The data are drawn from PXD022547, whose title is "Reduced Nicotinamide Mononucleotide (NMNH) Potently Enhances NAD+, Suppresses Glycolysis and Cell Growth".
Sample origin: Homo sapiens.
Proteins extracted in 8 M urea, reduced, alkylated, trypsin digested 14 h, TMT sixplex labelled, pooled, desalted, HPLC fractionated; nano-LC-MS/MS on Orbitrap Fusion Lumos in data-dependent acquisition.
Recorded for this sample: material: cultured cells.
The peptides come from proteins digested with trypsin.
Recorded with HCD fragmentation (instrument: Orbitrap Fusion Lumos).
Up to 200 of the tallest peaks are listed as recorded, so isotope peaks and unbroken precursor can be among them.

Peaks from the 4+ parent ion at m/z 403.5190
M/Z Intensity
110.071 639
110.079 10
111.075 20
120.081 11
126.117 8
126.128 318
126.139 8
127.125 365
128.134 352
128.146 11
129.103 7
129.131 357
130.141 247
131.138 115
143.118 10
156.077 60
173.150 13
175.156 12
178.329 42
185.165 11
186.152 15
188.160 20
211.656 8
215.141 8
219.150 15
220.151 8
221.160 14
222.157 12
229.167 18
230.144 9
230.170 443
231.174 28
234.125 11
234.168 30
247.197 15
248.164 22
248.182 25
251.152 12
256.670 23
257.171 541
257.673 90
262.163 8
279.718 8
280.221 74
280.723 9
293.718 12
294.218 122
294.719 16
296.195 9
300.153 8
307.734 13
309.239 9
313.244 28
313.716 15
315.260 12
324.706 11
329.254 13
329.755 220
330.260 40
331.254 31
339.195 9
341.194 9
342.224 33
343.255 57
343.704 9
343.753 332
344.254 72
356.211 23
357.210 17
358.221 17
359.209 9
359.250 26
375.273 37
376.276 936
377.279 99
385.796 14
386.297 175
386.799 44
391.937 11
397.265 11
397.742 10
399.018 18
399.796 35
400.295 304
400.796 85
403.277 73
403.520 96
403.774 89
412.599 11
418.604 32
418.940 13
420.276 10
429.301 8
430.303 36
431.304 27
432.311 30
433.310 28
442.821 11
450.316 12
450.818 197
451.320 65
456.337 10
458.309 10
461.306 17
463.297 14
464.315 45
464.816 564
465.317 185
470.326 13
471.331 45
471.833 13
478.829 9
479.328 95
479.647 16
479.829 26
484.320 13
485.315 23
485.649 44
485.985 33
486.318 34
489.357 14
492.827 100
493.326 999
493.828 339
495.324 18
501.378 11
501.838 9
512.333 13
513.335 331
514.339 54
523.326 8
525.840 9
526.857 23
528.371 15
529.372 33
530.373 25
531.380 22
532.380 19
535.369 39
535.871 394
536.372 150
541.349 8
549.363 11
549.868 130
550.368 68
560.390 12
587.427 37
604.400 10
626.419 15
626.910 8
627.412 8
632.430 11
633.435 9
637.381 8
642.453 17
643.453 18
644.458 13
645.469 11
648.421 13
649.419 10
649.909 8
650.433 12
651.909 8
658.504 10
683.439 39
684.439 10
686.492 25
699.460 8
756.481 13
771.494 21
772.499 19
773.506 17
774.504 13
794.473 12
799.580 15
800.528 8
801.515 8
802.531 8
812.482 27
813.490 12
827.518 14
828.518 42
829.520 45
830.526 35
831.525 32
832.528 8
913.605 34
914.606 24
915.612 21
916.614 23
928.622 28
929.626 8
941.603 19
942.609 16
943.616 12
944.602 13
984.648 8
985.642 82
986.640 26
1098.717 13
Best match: (tmt)-K(tmt)TPTVIHK(tmt)
Assignment confidence: 0.90
Competing matches: -
Chemical formula: C66[13C]12H134N15[15N]3O17
Mass error: -1.2 ppm
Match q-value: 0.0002
From protein: GTP-binding protein 4 (GTPBP4, Q9BZE4)
Taxon: Homo sapiens
Observed mass: 1610.047 Da
Peak annotations: 493.326 = b5 2+, 376.276 = y1, 110.071 = imm(H), 257.171 = y2 2+, 230.170 = cleaved tag, 127.125 = reporter ion, 129.131 = reporter ion, 128.134 = reporter ion, 493.828 = b5 2+ M+1, 513.335 = y2, 126.128 = reporter ion, 130.141 = reporter ion, 549.868 = b6 2+, 294.218 = b1 2+, 131.138 = reporter ion, 377.279 = y1 M+1, 403.520 = p 4+, 257.673 = y2 2+ M+1, 403.774 = p 4+ M+1, 985.642 = b5, 550.368 = b6 2+ M+1, 514.339 = y2 M+1, 587.427 = b1, 231.174 = cleaved tag M+1, 359.250 = y1-NH3, 986.640 = b5 M+1, 111.075 = imm(H) M+1, 399.018 = p-H2O 4+, 495.324 = y2-H2O, 294.719 = b1 2+ M+1, 313.716 = y3 2+, 626.419 = y3, 484.320 = b5-H2O 2+, 251.152 = int. IH, 412.599 = b7 3+, 541.349 = b6-NH3 2+, 126.117 = reporter ion, 300.153 = int. TPT